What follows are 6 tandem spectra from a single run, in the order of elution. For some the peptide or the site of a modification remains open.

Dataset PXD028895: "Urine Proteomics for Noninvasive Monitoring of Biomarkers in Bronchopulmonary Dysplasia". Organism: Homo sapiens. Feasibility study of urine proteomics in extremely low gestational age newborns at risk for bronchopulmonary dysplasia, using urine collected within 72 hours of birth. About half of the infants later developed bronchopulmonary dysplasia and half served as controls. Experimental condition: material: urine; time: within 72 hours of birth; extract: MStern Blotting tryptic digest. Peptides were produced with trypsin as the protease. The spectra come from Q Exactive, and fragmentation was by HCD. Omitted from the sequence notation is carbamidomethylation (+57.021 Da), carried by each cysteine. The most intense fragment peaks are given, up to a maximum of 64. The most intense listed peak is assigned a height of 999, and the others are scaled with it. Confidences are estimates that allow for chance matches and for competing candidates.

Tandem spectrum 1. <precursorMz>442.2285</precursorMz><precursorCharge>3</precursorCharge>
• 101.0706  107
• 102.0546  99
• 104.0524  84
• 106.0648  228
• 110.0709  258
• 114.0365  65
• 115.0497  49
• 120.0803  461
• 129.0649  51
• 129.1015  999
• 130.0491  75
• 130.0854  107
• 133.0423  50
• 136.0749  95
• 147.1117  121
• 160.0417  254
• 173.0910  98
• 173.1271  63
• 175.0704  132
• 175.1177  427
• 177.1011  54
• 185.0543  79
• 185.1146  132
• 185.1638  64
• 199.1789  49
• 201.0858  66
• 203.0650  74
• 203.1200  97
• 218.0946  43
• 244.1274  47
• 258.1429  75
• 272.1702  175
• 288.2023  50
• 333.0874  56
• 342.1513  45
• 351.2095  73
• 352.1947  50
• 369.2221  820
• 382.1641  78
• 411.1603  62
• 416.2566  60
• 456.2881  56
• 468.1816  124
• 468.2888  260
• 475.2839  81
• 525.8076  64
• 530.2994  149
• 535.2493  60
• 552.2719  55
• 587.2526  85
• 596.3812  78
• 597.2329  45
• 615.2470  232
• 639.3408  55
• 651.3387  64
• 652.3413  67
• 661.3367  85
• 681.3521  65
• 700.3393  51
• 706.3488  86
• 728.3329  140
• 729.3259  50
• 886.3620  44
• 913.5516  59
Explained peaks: nothing assigned
Proposed sequence: not identified
Precursor neutral mass: 1323.664 Da

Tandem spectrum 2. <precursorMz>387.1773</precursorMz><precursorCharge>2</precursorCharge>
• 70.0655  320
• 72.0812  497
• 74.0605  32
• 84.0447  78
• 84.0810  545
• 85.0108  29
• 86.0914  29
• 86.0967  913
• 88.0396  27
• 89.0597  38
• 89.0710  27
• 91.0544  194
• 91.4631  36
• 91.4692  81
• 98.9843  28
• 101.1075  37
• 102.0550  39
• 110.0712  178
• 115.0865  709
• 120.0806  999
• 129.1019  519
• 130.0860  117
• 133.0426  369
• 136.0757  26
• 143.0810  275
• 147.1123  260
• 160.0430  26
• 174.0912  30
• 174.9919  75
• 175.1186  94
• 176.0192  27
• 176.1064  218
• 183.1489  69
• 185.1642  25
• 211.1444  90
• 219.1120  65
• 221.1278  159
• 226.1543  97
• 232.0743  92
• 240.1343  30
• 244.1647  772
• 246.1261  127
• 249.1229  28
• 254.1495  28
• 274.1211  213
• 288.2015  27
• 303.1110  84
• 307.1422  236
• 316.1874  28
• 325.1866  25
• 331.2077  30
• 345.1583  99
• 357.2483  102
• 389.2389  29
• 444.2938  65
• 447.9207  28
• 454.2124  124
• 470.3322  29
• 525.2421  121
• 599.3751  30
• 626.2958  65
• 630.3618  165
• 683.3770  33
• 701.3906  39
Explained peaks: nothing assigned
Proposed sequence: no peptide assigned
Precursor neutral mass: 772.340 Da

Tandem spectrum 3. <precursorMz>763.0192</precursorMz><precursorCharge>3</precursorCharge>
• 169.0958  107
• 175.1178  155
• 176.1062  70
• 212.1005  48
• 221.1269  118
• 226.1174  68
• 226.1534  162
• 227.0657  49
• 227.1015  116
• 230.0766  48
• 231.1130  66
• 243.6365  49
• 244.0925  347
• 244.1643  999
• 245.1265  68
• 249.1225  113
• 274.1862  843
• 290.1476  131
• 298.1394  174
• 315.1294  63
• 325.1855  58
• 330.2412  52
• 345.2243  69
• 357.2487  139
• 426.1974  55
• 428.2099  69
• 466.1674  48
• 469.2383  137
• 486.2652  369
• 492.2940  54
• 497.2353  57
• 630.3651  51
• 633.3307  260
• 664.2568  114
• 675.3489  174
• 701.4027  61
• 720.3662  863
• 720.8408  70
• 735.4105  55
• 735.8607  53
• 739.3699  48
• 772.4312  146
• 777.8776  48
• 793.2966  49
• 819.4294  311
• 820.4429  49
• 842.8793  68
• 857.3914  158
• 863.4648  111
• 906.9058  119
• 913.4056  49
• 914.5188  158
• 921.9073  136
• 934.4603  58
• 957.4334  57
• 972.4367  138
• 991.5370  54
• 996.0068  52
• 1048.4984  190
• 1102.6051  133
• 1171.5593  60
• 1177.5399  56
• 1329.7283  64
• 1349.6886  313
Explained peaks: nothing assigned
Proposed sequence: unassigned
Precursor neutral mass: 2286.036 Da

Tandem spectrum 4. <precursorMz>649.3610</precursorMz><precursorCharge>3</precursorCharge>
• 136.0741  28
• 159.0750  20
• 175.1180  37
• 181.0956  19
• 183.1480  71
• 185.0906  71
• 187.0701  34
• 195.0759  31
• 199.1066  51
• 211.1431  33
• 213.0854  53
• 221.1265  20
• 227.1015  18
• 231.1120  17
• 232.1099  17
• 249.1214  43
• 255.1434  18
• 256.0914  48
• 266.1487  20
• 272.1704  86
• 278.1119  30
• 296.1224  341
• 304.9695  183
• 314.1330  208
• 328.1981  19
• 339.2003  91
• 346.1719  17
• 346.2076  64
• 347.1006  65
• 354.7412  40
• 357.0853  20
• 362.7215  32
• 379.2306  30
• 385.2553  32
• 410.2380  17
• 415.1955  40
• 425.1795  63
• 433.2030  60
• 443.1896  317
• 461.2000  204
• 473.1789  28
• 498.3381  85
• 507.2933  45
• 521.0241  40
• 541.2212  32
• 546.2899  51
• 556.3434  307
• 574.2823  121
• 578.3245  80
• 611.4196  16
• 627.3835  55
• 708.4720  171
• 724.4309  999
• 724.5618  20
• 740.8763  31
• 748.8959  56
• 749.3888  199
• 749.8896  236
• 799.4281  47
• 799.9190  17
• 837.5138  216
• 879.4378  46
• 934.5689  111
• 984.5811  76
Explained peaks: nothing assigned
Proposed sequence: not identified
Precursor neutral mass: 1945.061 Da

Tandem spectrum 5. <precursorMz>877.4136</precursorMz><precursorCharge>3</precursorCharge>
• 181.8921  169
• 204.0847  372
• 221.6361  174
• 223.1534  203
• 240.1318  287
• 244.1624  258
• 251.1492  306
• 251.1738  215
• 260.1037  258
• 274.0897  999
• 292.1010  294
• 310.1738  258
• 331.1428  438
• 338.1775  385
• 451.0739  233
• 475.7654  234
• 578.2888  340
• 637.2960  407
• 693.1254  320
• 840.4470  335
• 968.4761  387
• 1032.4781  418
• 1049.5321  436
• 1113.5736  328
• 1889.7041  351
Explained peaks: nothing assigned
Proposed sequence: unassigned
Precursor neutral mass: 2629.219 Da

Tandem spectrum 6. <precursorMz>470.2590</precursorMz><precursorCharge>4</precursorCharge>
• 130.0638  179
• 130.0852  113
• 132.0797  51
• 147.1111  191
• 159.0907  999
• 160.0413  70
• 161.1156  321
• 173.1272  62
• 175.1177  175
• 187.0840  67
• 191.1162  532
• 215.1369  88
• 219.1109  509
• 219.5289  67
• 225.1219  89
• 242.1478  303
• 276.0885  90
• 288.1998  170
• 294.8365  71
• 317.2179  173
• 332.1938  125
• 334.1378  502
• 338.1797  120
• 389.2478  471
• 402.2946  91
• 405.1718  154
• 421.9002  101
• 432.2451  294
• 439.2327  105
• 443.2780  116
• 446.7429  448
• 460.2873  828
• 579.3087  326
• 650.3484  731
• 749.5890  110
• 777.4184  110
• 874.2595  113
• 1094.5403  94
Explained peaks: nothing assigned
Proposed sequence: none found
Precursor neutral mass: 1877.007 Da